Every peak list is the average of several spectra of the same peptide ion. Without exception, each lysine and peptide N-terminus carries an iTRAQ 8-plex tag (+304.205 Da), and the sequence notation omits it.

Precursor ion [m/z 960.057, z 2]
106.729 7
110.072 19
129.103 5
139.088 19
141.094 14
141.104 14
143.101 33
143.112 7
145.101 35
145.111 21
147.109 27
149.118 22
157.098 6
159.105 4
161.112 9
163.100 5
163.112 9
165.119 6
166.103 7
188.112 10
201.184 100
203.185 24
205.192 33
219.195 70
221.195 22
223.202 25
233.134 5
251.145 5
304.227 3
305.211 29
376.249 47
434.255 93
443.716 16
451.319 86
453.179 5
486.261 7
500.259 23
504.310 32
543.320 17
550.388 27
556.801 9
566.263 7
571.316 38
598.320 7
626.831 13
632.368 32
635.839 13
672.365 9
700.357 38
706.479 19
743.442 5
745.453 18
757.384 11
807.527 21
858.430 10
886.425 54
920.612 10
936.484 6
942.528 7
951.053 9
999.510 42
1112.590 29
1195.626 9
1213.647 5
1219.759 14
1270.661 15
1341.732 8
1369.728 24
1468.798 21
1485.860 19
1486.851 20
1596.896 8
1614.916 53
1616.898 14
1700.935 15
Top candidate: EHEGEIITGVVK
Conf.: confident
Elemental formula: C71[13C]14H143N21[15N]2O26
Theoretical neutral mass: 1918.0985 Da
Explained intensity: 49%
Protein: Transcription termination/antitermination protein NusA (nusA, P0AFF6)
Position in protein: 132-143
Peak identities: {"immonium H": 110.072, "internal GV-CO": 129.103, "internal GV": 157.098, "intact tag": 305.211, "b1": 434.255, "y1": 451.319, "internal HEGE": 453.179, "b6 2+": 500.259, "a2": 543.320, "y2": 550.388, "b7 2+": 556.801, "b2": 571.316, "b8-H2O 2+": 598.320, "b9-H2O 2+": 626.831, "b9 2+": 635.839, "a3": 672.365, "b3": 700.357, "y4": 706.479, "y11 2+": 743.442, "b4": 757.384, "y5": 807.527, "a5": 858.430, "b5": 886.425, "y6": 920.612, "precursor-H2O 2+": 951.053, "b6": 999.510, "b7": 1112.590, "b8-H2O": 1195.626, "b8": 1213.647, "y9": 1219.759, "b9": 1270.661, "a10": 1341.732, "b10": 1369.728, "b11": 1468.798, "y11": 1485.860, "y11 13C": 1486.851}

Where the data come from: Species sampled: Escherichia coli. Fragmentation used: HCD.